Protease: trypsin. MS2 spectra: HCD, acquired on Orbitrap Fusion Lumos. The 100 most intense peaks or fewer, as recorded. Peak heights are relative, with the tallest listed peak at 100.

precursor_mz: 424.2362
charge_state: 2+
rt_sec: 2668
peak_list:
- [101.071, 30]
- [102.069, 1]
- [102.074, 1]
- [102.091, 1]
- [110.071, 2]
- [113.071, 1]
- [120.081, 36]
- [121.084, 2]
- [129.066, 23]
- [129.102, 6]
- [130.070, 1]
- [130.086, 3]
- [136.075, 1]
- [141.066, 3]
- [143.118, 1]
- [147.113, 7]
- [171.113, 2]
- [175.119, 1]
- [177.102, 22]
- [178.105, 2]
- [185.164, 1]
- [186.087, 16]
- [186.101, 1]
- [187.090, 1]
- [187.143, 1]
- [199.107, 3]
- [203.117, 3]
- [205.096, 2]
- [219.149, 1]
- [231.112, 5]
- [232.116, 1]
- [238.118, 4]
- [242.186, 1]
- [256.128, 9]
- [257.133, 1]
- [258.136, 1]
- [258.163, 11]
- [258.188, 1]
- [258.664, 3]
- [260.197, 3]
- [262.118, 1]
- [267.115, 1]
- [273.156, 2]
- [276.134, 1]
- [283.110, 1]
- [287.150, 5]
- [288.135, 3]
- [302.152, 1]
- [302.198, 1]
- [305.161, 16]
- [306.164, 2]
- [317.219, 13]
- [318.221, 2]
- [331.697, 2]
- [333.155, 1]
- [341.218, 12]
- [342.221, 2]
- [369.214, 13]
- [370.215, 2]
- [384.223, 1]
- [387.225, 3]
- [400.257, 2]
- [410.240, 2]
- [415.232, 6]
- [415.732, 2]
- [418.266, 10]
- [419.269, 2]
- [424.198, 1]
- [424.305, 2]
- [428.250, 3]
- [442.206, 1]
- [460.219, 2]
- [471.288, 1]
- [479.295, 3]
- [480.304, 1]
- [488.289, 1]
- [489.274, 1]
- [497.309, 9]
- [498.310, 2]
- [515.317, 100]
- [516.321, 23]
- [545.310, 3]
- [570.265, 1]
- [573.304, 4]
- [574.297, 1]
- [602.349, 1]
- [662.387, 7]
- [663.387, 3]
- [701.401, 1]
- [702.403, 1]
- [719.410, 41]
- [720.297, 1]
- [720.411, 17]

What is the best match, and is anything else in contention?
GAGFPTGLK
Conf.: very high

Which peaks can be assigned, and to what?
a2+ 101.071, a2+ isotope 102.074, imm(F) 120.081, imm(F) isotope 121.084, b2+ 129.066, y1-H2O+ 129.102, b2+ isotope 130.070, y1-NH3+ 130.086, int GL-CO 143.118, y1+ 147.113, int GL 171.113, int GF-CO 177.102, int GF-CO isotope 178.105, b3+ 186.087, b3+ isotope 187.090, int PT 199.107, int GF 205.096, int PTG-H2O 238.118, y2-H2O+ 242.186, int PTG 256.128, int PTG isotope 257.133, y5++ 258.163, y5++ isotope 258.664, y2+ 260.197, int AGF 276.134, int GFP 302.152, a4+ 305.161, a4+ isotope 306.164, y3+ 317.219, y3+ isotope 318.221, y6++ 331.697, b4+ 333.155, int PTGL 369.214, int PTGL isotope 370.215, y4-H2O+ 400.257, parent-H2O++ 415.232, parent-H2O++ isotope 415.732, y4+ 418.266, y4+ isotope 419.269, y5-H2O+ 497.309, y5-H2O+ isotope 498.310, y5+ 515.317, y5+ isotope 516.321, b7-H2O+ 570.265, y6+ 662.387, y6+ isotope 663.387, y7-H2O+ 701.401, y7-H2O+ isotope 702.403, y7+ 719.410, y7+ isotope 720.411

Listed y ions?
y1, y2, y3, y4, y5, y6 and y7.

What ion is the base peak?
m/z: 515.317 | Ion: y5+ | Description: the last 5 residues (PTGLK), charge 1+